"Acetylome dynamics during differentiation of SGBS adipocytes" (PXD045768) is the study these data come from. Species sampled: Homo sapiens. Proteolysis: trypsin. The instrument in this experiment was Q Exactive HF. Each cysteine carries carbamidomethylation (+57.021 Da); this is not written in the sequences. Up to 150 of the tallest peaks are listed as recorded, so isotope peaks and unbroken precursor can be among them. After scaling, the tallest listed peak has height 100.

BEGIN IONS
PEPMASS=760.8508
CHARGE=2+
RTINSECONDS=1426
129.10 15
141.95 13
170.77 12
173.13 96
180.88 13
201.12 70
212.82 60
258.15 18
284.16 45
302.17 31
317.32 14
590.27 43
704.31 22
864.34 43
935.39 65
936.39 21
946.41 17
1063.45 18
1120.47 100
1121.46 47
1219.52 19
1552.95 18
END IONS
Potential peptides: {"TVTVGQACNPSACR": 0.99}
Modifications: only the fixed ones | Molecular formula: C59H101N21O22S2 | Error: -0.1 ppm | Observed mass: 1519.687 Da | Residues whose order the peaks leave open: T1-V2, P10-R14
Fragment matches:
- 173.13: a2
- 201.12: b2
- 258.15: TVG internal
- 284.16: b3-H2O
- 302.17: b3
- 590.27: y5
- 704.31: y6
- 864.34: y7
- 935.39: y8
- 936.39: y8 iso1
- 1063.45: y9
- 1120.47: y10
- 1121.46: y10 iso1
- 1219.52: y11